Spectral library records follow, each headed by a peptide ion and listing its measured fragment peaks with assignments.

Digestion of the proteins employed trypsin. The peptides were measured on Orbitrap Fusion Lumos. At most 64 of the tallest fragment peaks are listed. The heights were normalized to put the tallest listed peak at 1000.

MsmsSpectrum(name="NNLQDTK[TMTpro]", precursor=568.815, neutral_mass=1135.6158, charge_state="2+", peaks={
    184.072: 197,
    200.139: (60, "int(NL-CO)"),
    201.098: (98, "a2"),
    212.066: (309, "b2-NH3"),
    226.822: 95,
    228.134: (47, "int(NL)"),
    229.093: (959, "b2"),
    230.170: 76,
    242.150: (68, "int(LQ)"),
    280.129: 79,
    297.156: 71,
    305.214: (88, "tag ion"),
    307.140: 46,
    308.124: 138,
    324.167: (54, "b3-H2O"),
    325.150: (256, "b3-NH3"),
    342.177: (415, "b3"),
    380.219: 33,
    380.711: 69,
    388.287: 89,
    389.224: (125, "y4-H2O++"),
    419.154: 17,
    428.247: 13,
    436.182: 39,
    437.254: 13,
    451.319: (531, "y1"),
    453.210: (36, "b4-NH3"),
    459.764: 20,
    470.236: (15, "b4"),
    485.762: 16,
    508.273: 12,
    534.182: 18,
    534.357: (41, "y2-H2O"),
    551.208: 15,
    551.360: 16,
    552.367: (743, "y2"),
    560.293: 18,
    645.333: 11,
    649.383: (174, "y3-H2O"),
    666.392: 13,
    667.394: (1000, "y3"),
    677.378: 17,
    759.426: 16,
    760.418: 68,
    777.441: (129, "y4-H2O"),
    778.426: (337, "y4-NH3"),
    795.452: (599, "y4"),
    805.437: 46,
    873.497: 20,
    908.536: (156, "y5"),
    979.481: 15,
    1033.547: 38
})
Probability: 99%

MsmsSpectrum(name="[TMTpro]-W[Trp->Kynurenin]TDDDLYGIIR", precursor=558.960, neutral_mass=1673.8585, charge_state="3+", peaks={
    112.504: 80,
    136.076: (129, "imm Y"),
    175.119: (70, "y1"),
    186.355: 88,
    201.614: 64,
    226.819: 1000,
    226.834: 109,
    271.175: (62, "y2-NH3"),
    322.241: 215,
    341.208: 68,
    458.307: (538, "y4"),
    473.096: 87,
    495.287: (193, "b1"),
    596.335: (134, "b2"),
    621.371: (649, "y5"),
    651.096: 64,
    711.362: (110, "b3"),
    724.808: 63,
    734.452: (77, "y6"),
    745.368: 92,
    745.442: 102,
    824.943: 74,
    849.477: (87, "y7"),
    941.414: (518, "b5")
})
Probability: 90%